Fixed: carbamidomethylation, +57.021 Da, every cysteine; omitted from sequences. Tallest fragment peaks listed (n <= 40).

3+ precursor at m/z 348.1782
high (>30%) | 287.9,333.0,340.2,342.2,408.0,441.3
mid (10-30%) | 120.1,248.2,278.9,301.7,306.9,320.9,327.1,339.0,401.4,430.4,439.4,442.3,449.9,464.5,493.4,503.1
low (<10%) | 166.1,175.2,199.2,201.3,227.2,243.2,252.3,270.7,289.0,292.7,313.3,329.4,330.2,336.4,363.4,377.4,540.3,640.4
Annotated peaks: 120.1 [Imm-F]; 166.1 [y1]; 243.2 [b5-H2O²⁺]; 252.3 [b5²⁺]; 270.7 [y4²⁺]; 292.7 [b6-H2O²⁺]; 301.7 [b6²⁺]; 313.3 [y2]; 329.4 [y8³⁺]; 342.2 [precursor-H2O³⁺]; 430.4 [b8-H2O²⁺]; 439.4 [b8²⁺]; 441.3 [y3]; 442.3 [y3 isotope]; 449.9 [y7²⁺]; 493.4 [y8²⁺]; 503.1 [b5]; 540.3 [y4]
Plausible peptides:
- GSKDDVKFF, 99%
Modified residues: none | Elemental formula: C48H71N11O15 | Monoisotopic mass: 1041.5131 Da | Precursor error: -0.3 ppm | Share of listed intensity explained: 42% | Residues whose order the peaks leave open: K3-D5

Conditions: The biological source of the sample is Magallana gigas. The sample: material: gill mitochondria; extract: phosphoprotein-enriched mitochondrial proteins. The proteins underwent trypsin digestion. Fragment masses are of low resolution, good to about 0.5 m/z.